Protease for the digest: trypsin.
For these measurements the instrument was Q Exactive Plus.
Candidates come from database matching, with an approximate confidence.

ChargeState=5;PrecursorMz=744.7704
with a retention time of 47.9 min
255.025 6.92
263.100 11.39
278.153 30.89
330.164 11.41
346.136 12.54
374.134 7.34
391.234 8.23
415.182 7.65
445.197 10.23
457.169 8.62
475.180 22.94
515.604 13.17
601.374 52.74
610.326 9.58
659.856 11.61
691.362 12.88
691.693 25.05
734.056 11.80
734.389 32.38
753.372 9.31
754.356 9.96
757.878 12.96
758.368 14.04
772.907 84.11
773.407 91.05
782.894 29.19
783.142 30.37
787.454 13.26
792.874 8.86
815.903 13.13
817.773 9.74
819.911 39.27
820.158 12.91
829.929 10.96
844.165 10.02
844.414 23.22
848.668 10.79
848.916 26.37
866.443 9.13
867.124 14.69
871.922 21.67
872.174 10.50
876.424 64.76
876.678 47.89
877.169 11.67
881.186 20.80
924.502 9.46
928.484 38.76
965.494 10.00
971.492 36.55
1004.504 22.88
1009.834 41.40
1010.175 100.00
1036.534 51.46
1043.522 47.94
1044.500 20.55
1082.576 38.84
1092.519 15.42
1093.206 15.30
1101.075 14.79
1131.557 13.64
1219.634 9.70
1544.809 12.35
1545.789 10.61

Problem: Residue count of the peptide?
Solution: It has 32 residues.

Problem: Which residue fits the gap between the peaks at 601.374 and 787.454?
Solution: The distance between the peaks is 186.080, which fits the residue mass of tryptophan (W), 186.079.

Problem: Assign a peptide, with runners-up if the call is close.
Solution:
1. SLEDFTDEGEFHIKPSTEIPEVHSAHWPLLMK (0.99)

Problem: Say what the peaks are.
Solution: y2 = 278.153, y3 = 391.234, y5 = 601.374, y6 = 787.454, y7 = 924.502, y9 = 1082.576, y10 = 1219.634, y10 2+ = 610.326, y11 2+ = 659.856, y13 = 1544.809, y13 2+ = 772.907, y13 3+ = 515.604, y18 2+ = 1036.534, y18 3+ = 691.362, y19 3+ = 734.056, y24 3+ = 928.484, y25 3+ = 971.492, y26 3+ = 1009.834, y27 3+ = 1043.522, b3 = 330.164, b4 = 445.197, b20 3+ = 758.368, PSTE internal = 415.182, y18 3+ isotope = 691.693, y13 2+ isotope = 773.407, y26 3+ isotope = 1010.175

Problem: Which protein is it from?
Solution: Uncharacterized protein (NEZAVI_LOCUS849, A0A9P0E6S1), residues 3 to 34.

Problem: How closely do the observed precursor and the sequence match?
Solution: From the calculated m/z, 744.7668, an error of +4.8 ppm follows.

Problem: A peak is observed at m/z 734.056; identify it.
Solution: Ion y19 3+ is the peak at m/z 734.056: the last 19 residues (KPSTEIPEVHSAHWPLLMK), charge 3+.